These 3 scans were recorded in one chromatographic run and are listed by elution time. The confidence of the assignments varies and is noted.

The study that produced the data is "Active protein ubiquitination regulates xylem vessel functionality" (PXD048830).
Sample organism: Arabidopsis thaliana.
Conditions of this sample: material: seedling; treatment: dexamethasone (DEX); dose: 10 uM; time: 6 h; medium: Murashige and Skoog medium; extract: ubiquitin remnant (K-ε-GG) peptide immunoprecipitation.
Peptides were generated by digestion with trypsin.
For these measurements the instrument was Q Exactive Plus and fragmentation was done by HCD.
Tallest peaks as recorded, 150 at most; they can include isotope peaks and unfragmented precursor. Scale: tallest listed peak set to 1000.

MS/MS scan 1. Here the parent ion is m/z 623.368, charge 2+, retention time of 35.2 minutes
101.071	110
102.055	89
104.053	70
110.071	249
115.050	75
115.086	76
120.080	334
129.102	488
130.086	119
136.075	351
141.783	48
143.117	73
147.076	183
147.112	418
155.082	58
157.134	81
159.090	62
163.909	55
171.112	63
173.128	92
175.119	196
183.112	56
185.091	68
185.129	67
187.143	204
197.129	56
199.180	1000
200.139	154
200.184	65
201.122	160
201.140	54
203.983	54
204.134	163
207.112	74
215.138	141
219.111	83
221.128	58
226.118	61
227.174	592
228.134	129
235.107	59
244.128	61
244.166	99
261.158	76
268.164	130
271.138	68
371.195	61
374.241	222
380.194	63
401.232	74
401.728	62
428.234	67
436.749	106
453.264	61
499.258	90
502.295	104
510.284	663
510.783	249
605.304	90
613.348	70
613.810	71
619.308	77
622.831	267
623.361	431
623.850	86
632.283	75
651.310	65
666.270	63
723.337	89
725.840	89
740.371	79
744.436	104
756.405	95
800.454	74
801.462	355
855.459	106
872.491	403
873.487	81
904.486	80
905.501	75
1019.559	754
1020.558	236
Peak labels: y1-H2O at 129.102, y1-NH3 at 130.086, y1 at 147.112, y2-NH3 at 244.128, y2 at 261.158, y3 at 374.241, b8-NH3²⁺ at 428.234, b8²⁺ at 436.749, y5 at 502.295, precursor²⁺ at 623.361, b6 at 744.436, b8-NH3 at 855.459, b8 at 872.491
Putative IDs: {"K[GG]SGKTKAGINK": "50%", "KSGKTK[GG]AGINK": "35%", "KSGK[GG]TKAGINK": "5%"}
These differ only in where the modification sits.

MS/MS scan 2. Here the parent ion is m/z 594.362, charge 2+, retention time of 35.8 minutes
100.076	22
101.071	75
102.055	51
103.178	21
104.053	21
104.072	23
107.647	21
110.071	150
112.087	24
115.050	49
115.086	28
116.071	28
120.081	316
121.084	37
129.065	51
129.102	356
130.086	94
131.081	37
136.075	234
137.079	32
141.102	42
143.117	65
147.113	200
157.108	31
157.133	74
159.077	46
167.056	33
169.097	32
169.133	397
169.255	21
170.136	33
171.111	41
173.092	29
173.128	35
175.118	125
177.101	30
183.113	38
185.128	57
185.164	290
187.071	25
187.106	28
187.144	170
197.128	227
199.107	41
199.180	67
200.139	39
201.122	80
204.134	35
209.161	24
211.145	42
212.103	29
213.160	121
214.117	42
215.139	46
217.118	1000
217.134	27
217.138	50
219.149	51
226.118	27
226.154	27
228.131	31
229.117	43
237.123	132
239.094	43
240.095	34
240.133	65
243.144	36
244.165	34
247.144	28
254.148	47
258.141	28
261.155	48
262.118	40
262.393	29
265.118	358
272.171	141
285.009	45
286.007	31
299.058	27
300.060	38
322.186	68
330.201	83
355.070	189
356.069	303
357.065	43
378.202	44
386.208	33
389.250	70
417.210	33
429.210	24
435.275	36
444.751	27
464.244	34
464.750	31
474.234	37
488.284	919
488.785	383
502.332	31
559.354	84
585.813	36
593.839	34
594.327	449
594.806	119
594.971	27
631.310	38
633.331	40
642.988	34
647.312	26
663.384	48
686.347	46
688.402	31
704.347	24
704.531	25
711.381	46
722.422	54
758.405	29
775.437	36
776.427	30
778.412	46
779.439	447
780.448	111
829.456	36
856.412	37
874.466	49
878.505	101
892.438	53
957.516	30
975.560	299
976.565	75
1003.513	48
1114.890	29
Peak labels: y1-H2O at 129.102, y1-NH3 at 130.086, immonium Y at 136.075, immonium Y isotope at 137.079, y1 at 147.113, a2 at 185.164, b2 at 213.160, int. PVG at 254.148, y2 at 389.250, int. PVGY at 417.210, int. PVGYG at 474.234, y8²⁺ at 488.284, y8²⁺ isotope at 488.785, y3 at 502.332, y4 at 559.354, y5 at 722.422, y6 at 779.439, y6 isotope at 780.448, y7 at 878.505, y8 at 975.560, y8 isotope at 976.565
Putative IDs: {"LVPVGYGIK[GG]K": "99%"}
Intensity explained: 34% | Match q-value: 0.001

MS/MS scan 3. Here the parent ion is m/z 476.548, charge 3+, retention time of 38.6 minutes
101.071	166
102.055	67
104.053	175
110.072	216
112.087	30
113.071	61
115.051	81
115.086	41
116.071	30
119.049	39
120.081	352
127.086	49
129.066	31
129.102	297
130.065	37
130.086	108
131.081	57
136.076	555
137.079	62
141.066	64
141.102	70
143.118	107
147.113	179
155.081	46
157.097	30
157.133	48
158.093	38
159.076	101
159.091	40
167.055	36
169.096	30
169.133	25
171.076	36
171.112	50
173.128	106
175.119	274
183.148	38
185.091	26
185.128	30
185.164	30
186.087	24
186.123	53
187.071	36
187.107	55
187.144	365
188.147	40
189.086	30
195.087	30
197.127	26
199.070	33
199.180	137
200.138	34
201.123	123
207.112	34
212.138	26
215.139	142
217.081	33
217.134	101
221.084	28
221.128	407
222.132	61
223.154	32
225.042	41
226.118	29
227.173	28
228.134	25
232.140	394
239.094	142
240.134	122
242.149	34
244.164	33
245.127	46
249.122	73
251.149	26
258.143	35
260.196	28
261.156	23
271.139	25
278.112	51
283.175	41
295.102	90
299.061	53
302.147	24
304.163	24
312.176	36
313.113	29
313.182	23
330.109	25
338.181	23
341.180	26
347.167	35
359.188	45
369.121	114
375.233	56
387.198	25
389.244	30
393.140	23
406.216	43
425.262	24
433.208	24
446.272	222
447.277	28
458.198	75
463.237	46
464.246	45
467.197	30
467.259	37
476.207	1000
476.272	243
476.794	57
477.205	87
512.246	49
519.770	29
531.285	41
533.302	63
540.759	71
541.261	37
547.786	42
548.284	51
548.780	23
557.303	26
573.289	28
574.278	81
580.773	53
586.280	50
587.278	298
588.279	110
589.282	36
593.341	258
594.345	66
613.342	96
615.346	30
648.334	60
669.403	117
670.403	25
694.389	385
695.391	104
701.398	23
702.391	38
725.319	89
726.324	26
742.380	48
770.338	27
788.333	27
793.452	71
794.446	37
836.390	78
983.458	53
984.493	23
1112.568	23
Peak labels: a1 at 102.055, immonium M at 104.053, immonium F at 120.081, y1-H2O at 129.102, y1-NH3 at 130.086, y1 at 147.113, a2 at 189.086, b2-H2O at 199.070, b2 at 217.081, b3-H2O at 330.109, y3 at 446.272, y3 isotope at 447.277, y4 at 533.302, y9²⁺ at 540.759, y9²⁺ isotope at 541.261, y5 at 648.334, y7 at 836.390, y8 at 983.458
Putative IDs: {"ESMPFGMDSGK[GG]K": "99%"}
Intensity explained: 15% | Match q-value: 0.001